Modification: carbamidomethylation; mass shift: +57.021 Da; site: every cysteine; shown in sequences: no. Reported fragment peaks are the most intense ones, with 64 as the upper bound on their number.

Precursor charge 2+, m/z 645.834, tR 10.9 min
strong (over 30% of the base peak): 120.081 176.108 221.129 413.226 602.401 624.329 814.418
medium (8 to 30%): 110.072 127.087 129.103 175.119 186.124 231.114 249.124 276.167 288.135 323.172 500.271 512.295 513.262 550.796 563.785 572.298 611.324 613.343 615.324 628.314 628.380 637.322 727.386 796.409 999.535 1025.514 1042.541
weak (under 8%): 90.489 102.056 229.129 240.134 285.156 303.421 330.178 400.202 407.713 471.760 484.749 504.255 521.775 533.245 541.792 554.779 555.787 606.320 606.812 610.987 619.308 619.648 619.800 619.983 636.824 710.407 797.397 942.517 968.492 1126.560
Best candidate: unassigned
Neutral mass: 1289.653 Da

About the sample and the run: Source species: Candidatus Nitrospira inopinata. Cells lysed in urea/thiourea, reduced with DTT, alkylated with iodoacetamide, trypsin digested, desalted on C18 ZipTips; nanoLC-MS on Q Exactive HF, Orbitrap MS 350-1550 m/z at 120,000 resolution. Digested with trypsin. Recorded with HCD fragmentation (instrument: Q Exactive HF).